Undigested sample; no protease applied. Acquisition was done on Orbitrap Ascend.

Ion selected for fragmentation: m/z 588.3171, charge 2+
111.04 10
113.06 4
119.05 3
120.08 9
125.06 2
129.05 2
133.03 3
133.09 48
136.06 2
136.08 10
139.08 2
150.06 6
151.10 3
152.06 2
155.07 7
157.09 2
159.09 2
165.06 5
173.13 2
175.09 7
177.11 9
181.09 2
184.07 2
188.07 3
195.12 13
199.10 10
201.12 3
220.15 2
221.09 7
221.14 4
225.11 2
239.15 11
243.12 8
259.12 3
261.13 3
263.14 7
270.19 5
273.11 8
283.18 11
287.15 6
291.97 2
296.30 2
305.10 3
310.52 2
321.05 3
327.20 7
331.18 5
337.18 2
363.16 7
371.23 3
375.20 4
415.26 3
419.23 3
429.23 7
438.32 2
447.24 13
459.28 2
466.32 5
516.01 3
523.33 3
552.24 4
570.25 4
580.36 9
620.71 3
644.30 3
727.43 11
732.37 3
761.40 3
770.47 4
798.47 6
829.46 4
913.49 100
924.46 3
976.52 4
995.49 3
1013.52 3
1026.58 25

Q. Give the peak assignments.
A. 150.06: y1, 263.14: y2, 270.19: b2, 466.32: b4, 523.33: b5, 580.36: b6, 727.43: b7, 798.47: b8, 913.49: b9, 1026.58: b10, 438.32: a4, 770.47: a8, 120.08: imm(F)

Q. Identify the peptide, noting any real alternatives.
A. RLPVGGFADLM
Est. probability: 99%

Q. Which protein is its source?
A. E3 ubiquitin-protein ligase Itchy homolog (ITCH, Q96J02), residues 836 to 846.

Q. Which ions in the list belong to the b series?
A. b2, b4, b5, b6, b7, b8, b9 and b10.

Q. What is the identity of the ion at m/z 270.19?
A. The peak at m/z 270.19 is the ion b2, which here means the first 2 residues (RL), charge 1+.